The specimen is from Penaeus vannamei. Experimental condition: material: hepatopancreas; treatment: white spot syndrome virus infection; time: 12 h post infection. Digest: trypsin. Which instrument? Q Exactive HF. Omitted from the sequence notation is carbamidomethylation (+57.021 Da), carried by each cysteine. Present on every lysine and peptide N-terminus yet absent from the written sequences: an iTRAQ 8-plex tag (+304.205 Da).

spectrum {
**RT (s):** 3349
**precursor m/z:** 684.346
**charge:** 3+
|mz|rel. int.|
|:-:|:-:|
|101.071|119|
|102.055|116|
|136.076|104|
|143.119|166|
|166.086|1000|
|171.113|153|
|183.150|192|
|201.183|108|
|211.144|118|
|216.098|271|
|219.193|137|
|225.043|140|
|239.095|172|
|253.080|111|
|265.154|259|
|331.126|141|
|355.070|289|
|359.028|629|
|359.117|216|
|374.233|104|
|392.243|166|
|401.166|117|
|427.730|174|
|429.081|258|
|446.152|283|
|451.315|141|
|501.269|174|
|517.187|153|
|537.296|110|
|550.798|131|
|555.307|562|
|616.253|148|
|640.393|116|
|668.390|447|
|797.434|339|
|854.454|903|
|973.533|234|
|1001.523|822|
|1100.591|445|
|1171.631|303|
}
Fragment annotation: immonium Q (101.071); immonium E (102.055); immonium Y (136.076); internal-VA-CO (143.119); y1 (166.086); internal-VA (171.113); internal-SQ (216.098); y2 (265.154); internal-SQD (331.126); internal-QDD (359.117); b1 (392.243); internal-DDVA (401.166); internal-SQDD (446.152); b2-H2O (537.296); b2 (555.307); a3 (640.393); b3 (668.390); b4 (797.434); b5 (854.454); a6 (973.533); b6 (1001.523); b7 (1100.591); b8 (1171.631)
Candidate: SYIEGFVASQDDVAVF [secure, 99%]
Modified residues: only the fixed ones
Molecular formula: C87[13C]7H139N20[15N]O30
Theoretical neutral mass: 2050.0202 Da
Share of listed intensity explained: 70%
Source protein: Elongation factor 1-beta (C7M84_016369, A0A3R7Q0U5)
Location: 24-39
Protein's organism: Penaeus vannamei
Residues the ladder does not order: S9-A14